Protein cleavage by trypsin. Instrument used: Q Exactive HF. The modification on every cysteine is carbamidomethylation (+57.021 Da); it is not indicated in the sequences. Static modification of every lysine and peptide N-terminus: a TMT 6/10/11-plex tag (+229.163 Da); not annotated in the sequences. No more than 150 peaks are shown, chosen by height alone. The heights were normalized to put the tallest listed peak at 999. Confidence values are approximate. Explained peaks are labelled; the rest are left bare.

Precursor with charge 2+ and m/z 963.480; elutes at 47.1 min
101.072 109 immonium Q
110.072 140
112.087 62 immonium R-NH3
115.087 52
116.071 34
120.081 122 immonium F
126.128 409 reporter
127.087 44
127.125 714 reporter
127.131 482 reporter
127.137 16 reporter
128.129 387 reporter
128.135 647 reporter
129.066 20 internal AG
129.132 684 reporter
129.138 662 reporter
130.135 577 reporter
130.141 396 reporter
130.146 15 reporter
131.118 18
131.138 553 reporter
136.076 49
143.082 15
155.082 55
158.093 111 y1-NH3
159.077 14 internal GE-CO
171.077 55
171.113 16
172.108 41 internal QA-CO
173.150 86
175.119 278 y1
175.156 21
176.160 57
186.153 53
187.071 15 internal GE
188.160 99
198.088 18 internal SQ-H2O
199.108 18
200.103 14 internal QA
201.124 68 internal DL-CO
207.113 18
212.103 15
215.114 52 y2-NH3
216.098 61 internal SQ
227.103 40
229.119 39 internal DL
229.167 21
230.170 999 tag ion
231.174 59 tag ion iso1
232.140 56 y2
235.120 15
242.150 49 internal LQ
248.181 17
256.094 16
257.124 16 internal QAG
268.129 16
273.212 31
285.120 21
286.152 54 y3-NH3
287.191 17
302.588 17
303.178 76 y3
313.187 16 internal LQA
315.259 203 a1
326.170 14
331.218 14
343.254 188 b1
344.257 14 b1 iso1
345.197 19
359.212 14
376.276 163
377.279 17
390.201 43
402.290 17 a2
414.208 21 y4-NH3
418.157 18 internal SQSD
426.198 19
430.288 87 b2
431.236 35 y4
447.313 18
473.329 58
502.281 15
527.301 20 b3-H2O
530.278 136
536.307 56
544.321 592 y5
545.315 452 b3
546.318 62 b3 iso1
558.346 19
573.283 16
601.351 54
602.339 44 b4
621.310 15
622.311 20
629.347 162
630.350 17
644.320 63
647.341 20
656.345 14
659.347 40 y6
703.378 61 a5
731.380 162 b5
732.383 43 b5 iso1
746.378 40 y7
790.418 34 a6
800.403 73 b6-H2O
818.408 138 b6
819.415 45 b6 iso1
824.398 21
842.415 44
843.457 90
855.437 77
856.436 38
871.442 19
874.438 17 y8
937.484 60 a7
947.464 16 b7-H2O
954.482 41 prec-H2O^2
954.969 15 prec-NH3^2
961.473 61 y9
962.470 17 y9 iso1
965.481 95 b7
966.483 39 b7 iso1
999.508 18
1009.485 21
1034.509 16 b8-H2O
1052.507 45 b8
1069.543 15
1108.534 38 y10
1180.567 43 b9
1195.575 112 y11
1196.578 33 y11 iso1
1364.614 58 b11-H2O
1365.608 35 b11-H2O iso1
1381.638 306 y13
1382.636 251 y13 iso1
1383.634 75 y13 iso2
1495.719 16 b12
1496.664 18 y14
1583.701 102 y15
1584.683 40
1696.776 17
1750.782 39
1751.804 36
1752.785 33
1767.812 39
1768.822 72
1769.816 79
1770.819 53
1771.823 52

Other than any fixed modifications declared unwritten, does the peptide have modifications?
Nope.

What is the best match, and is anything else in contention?
LSDGESFSQSDLQAGR [near certain]

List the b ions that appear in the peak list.
b1, b2, b3, b4, b5, b6, b7, b8, b9 and b12.

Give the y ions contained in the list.
y1, y2, y3, y4, y5, y6, y7, y8, y9, y10, y11, y13, y14 and y15.